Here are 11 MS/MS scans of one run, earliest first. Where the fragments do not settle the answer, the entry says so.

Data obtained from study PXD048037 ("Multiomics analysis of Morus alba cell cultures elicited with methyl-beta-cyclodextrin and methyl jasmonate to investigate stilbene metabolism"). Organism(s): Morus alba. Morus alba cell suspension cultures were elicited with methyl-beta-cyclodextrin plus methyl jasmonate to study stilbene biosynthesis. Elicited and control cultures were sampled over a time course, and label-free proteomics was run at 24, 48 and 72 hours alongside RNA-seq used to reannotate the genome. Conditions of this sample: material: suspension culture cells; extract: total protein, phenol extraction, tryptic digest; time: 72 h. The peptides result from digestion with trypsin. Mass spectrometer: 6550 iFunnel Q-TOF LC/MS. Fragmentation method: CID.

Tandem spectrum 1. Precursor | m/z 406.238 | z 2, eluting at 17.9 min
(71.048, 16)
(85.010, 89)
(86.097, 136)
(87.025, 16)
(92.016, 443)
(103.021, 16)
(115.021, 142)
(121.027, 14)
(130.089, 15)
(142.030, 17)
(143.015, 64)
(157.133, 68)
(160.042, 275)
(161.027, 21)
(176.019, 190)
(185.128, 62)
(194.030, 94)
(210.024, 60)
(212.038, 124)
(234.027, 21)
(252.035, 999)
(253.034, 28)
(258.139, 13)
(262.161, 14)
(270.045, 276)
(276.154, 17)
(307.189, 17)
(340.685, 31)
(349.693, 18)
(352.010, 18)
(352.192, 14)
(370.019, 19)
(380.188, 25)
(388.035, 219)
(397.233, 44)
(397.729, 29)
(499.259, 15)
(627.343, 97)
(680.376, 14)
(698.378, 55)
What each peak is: -
Candidates, best first: no reliable match

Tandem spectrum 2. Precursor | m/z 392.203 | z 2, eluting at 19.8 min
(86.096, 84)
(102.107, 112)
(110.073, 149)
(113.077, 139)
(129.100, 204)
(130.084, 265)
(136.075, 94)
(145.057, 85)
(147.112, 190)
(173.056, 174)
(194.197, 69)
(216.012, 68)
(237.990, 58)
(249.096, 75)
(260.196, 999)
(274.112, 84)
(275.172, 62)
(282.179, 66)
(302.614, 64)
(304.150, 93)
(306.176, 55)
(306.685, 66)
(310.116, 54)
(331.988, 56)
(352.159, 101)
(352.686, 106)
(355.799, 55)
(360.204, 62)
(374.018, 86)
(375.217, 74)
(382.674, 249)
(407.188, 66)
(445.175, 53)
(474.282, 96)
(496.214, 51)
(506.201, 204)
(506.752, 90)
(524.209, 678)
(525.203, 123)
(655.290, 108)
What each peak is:
y1: 147.112
y2: 260.196
y3: 375.217
y5^2+: 306.176
b2: 173.056
b3: 310.116
b5: 524.209
y1-NH3: 130.084
b5-H2O: 506.201
a5: 496.214
internal DHV: 352.159
imm L/I: 86.096
imm H: 110.073
Candidates, best first:
  GDHVDIK: 0.95
Bond coverage: 5 of 6
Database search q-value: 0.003

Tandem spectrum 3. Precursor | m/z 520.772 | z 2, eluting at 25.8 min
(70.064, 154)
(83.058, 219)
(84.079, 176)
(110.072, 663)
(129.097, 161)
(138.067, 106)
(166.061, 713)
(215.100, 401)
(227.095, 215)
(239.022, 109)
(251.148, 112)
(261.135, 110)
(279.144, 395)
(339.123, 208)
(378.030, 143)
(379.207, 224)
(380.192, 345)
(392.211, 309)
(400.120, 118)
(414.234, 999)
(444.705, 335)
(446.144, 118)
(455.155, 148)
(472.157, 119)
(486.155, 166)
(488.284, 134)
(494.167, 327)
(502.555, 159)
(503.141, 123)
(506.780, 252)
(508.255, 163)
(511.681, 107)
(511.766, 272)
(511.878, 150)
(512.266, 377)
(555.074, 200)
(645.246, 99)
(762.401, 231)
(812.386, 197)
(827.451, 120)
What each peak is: -
Candidates, best first: not identified

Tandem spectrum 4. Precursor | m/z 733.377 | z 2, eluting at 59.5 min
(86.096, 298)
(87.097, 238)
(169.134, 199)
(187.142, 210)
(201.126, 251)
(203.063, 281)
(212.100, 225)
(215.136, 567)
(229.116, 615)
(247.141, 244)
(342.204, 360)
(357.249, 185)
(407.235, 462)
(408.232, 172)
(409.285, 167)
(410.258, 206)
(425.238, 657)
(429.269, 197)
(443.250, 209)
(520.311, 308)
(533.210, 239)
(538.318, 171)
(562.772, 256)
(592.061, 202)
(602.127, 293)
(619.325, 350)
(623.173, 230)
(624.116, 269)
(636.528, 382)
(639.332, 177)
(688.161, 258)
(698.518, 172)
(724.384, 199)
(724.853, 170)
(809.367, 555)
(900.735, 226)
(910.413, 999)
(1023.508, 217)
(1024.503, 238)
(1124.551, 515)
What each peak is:
y7: 809.367
y8: 910.413
y9: 1023.508
y10: 1124.551
y10^2+: 562.772
y11^2+: 619.325
b2: 229.116
b3: 342.204
b4: 443.250
b4-H2O: 425.238
b5-H2O: 538.318
a2: 201.126
p-NH3^2+: 724.853
internal ITLT: 429.269
imm L/I: 86.096
y9 iso1: 1024.503
Candidates, best first:
  EVITLTPDTFSDK: 0.85
  other: 0.15
Bond coverage: 5 of 12
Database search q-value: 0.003

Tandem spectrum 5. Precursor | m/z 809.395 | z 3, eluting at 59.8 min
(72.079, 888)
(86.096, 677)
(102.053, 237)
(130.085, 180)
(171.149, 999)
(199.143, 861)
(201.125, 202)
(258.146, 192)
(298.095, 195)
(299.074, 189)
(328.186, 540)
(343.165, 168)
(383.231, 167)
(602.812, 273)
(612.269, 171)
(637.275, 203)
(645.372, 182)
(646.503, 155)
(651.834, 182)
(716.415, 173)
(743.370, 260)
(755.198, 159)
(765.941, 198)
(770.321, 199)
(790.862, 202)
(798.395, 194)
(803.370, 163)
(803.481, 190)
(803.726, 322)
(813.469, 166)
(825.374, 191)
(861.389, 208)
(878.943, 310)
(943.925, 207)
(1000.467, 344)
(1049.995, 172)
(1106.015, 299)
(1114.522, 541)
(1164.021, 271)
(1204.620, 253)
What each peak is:
y11: 1204.620
y11^2+: 602.812
y18^2+: 1000.467
y19^2+: 1049.995
y20^2+: 1114.522
b2: 199.143
b3: 328.186
y1-NH3: 130.085
y2-H2O: 258.146
y20-NH3^2+: 1106.015
a2: 171.149
p-NH3^3+: 803.726
imm V: 72.079
imm L/I: 86.096
imm E: 102.053
Candidates, best first:
  VVEVNEELNSSPGLINSSPYEK plus a sodium ion in place of a proton (+21.982 Da), site not determined: 0.40
  other: 0.60

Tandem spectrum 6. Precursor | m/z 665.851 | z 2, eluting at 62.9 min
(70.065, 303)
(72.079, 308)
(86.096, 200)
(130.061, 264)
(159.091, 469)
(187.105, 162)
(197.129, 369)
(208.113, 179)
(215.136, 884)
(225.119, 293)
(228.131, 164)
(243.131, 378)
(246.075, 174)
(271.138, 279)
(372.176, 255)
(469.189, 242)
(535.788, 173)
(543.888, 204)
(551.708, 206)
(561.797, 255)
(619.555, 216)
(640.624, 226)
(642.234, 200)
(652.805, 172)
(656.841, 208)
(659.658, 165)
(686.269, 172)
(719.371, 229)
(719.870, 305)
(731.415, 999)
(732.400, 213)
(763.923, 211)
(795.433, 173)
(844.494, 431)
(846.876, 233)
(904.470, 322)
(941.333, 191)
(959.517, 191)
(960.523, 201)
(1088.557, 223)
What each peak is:
y7: 731.415
y8: 844.494
y9: 959.517
y10: 1088.557
b2: 243.131
b3: 372.176
y10-H2O^2+: 535.788
b2-H2O: 225.119
b4-H2O: 469.189
a2: 215.136
p-H2O^2+: 656.841
imm P: 70.065
imm L/I: 86.096
y9 iso1: 960.523
Candidates, best first:
  ELEDICSPIIAK: 0.75
  other: 0.25

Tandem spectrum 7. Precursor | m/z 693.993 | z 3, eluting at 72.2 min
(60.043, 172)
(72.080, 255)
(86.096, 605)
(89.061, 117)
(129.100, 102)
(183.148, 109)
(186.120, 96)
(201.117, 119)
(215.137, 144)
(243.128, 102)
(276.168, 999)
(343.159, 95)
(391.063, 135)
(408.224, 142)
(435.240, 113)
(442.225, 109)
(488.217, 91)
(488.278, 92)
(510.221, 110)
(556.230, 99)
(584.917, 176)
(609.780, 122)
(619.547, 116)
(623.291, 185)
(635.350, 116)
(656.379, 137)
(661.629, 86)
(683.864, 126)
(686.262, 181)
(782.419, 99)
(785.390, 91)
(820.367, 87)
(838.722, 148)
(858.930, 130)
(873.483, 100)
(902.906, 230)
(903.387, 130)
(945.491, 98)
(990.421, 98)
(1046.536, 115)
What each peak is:
y2: 276.168
b4: 442.225
y4-H2O: 488.217
internal DLN: 343.159
imm V: 72.080
imm L/I: 86.096
Candidates, best first:
  VDLNVPLDDNLNITDDTR + a calcium ion in place of two protons (+37.947 Da) (site open): 0.30
  other: 0.70

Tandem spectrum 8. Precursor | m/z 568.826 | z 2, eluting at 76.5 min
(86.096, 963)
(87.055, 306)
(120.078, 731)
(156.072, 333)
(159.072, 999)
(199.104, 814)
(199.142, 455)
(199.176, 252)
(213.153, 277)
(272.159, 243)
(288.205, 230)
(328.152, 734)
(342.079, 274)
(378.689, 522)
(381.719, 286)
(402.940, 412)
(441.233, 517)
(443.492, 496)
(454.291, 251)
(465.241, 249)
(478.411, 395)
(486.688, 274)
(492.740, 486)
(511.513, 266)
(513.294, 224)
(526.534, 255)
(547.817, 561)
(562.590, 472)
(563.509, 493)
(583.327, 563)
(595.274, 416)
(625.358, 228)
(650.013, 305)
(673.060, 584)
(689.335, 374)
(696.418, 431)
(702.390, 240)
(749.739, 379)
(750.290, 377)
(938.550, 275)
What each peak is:
y2: 288.205
y5: 583.327
y6: 696.418
y8: 938.550
b3: 328.152
b4: 441.233
b6: 625.358
imm L/I: 86.096
Candidates, best first:
  [Formyl]-AVELIASHLR: 0.85
  other: 0.15
Bond coverage: 6 of 9
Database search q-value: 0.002

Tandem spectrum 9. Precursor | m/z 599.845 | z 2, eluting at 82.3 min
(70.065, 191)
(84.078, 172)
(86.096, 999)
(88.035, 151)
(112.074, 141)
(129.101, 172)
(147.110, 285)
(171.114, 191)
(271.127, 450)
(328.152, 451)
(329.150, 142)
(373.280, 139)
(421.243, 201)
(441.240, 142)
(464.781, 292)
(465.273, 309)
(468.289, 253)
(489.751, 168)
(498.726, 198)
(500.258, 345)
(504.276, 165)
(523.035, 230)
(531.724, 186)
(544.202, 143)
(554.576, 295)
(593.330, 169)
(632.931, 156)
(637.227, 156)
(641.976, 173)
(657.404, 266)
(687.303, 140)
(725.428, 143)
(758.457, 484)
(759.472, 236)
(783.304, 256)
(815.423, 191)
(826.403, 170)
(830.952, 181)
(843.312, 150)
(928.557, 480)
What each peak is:
y3: 373.280
y5: 657.404
y6: 758.457
y8: 928.557
y8^2+: 464.781
b2: 271.127
b3: 328.152
b4: 441.240
b7: 826.403
y1-H2O: 129.101
imm L/I: 86.096
Candidates, best first:
  [Formyl]-EIGLTFHLLK: 0.90
Bond coverage: 5 of 9
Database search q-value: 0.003

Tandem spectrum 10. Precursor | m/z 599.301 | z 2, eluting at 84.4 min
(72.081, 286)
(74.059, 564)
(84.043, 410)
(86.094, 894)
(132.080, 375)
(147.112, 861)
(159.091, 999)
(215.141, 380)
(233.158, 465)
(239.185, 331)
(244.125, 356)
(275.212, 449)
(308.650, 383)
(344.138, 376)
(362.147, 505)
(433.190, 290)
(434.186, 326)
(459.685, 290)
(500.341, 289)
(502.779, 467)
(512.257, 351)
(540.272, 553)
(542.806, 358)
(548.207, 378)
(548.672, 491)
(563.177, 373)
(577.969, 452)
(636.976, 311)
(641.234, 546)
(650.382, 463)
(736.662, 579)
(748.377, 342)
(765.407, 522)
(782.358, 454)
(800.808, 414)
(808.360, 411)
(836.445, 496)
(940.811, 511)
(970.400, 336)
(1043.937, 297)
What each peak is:
y1: 147.112
y5: 650.382
y6: 765.407
y7: 836.445
b2: 362.147
b4: 548.207
b6: 808.360
y6-NH3: 748.377
b2-H2O: 344.138
imm L/I: 86.094
imm W: 159.091
Candidates, best first:
  [Formyl]-FWADFIDKK: 0.85
  other: 0.15
Bond coverage: 5 of 8
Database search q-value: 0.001

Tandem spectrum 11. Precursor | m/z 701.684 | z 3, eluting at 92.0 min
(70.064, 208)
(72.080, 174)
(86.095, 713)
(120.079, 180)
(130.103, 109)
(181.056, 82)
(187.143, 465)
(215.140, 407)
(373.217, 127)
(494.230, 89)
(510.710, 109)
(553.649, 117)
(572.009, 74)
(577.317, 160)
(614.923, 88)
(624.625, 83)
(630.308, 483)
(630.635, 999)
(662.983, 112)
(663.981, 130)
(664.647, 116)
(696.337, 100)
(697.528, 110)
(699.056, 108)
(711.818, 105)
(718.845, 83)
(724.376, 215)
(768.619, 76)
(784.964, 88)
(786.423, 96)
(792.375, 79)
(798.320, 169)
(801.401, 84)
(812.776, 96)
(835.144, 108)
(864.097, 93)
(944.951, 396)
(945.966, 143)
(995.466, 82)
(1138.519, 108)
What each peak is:
y3: 373.217
y5: 577.317
y6: 724.376
y17^2+: 944.951
y18^2+: 995.466
y18^3+: 663.981
b2: 215.140
a2: 187.143
imm P: 70.064
imm V: 72.080
imm L/I: 86.095
imm F: 120.079
Candidates, best first:
  ITPNELAEADGFVFGFPTR + a sodium ion in place of a proton (+21.982 Da) (site open): 0.40
  other: 0.60